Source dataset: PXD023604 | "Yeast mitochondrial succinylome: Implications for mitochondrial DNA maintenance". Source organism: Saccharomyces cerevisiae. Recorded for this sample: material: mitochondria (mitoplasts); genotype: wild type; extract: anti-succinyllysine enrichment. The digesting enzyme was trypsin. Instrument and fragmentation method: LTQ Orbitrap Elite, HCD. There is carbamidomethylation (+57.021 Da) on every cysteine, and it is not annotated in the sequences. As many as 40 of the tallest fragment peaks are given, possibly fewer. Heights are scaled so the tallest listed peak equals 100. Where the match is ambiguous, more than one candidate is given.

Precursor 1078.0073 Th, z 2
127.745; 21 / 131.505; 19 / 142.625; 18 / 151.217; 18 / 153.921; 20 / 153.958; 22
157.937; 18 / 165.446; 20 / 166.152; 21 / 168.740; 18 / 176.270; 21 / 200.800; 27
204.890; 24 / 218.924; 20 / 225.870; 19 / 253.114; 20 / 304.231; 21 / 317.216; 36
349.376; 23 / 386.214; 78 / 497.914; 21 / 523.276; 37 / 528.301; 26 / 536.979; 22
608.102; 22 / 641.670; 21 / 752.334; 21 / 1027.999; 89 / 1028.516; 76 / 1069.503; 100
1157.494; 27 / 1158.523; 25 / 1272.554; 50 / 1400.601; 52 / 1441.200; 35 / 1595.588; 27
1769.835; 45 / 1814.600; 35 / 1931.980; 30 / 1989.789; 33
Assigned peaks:
386.21  y_3
523.28  y_4
752.33  y_6
1157.49  y_9
1400.60  y_11
528.30  b_4
1069.50  precursor-NH3 2+
Assignment: SVLK(succ)QVQDFEENDHPNR
Confidence: 90%
Formula: C91H139N27O34; Precursor error: +1.1 ppm; Bond coverage: 6 of 16; Source protein: Cytochrome b-c1 complex subunit 1, mitochondrial (COR1, P07256); Position in protein: 143-159; Taxon: Saccharomyces cerevisiae; Precursor neutral mass: 2154.000 Da; Stretches of unproven order: S1-K4, Q5-V6, Q7-D8, F9-E11, N12-D13, P15-R17